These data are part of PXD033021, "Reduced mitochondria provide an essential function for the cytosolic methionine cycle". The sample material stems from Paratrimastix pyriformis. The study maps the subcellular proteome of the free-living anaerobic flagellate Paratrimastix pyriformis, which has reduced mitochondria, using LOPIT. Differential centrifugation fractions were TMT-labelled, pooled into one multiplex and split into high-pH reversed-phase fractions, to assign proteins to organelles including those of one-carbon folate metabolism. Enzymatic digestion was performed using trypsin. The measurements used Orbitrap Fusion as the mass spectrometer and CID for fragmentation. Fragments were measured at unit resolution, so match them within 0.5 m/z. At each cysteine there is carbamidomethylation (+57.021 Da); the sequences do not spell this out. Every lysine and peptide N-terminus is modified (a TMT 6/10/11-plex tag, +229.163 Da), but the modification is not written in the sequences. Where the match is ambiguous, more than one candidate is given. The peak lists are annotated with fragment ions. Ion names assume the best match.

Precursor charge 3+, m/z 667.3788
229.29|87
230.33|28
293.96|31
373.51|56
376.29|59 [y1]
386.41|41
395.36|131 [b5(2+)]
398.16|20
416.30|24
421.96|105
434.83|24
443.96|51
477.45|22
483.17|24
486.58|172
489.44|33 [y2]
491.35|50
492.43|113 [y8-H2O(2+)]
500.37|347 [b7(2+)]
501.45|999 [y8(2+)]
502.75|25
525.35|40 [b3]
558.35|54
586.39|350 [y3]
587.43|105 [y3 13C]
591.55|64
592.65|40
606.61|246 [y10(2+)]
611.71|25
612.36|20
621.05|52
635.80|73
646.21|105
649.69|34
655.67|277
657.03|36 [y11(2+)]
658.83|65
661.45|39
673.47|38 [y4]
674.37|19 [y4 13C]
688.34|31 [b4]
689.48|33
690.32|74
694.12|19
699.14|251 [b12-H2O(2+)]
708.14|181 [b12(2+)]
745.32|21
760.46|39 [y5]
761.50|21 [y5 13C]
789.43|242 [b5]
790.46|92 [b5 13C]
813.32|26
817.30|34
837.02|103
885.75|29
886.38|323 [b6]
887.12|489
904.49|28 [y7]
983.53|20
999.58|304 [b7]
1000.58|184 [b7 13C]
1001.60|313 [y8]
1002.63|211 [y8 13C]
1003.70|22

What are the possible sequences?
1. TGHYTPIPSGSSPLK: confident, 99%

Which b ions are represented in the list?
b3, b4, b5, b6, b7 and b12.